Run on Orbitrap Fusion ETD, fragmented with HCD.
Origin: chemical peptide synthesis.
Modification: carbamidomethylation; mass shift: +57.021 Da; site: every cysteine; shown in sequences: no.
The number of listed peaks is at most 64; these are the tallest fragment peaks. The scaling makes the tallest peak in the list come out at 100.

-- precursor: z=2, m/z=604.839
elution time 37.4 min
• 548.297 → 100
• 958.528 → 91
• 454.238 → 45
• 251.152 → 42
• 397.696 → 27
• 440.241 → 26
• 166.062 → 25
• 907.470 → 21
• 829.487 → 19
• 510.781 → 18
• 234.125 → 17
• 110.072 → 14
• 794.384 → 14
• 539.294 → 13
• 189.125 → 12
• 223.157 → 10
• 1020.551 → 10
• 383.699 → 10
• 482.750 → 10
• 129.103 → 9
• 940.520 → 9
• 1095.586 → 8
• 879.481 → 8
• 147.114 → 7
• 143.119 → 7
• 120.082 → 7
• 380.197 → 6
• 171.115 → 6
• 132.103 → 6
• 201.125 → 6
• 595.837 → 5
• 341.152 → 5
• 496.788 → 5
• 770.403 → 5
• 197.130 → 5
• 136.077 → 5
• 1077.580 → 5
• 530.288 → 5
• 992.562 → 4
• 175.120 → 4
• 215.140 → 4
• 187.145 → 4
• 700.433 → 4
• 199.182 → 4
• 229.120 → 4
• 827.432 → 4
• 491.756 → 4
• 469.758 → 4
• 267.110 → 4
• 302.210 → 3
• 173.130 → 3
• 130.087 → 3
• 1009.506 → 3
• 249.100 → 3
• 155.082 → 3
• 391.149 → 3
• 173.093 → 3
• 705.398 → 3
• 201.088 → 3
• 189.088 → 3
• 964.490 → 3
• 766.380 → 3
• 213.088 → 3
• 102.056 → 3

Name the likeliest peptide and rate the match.
IHEEREILGL (firm)

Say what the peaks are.
- 102.056: E immonium
- 110.072: H immonium
- 132.103: y1
- 171.115: y2-18
- 189.125: y2
- 223.157: a2
- 249.100: internal-HE-18
- 251.152: b2
- 267.110: internal-HE
- 302.210: y3
- 380.197: b3
- 397.696: b6^2
- 454.238: b7^2
- 510.781: b8^2
- 530.288: b9-18^2
- 539.294: b9^2
- 548.297: y9^2
- 595.837: precursor-18^2
- 766.380: a6
- 794.384: b6
- 829.487: y7
- 879.481: a7
- 907.470: b7
- 940.520: y8-18
- 958.528: y8
- 992.562: a8
- 1020.551: b8
- 1077.580: b9
- 1095.586: y9

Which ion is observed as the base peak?
What appears at m/z 548.297 is y9^2, namely the last 9 residues (HEEREILGL), charge 2+.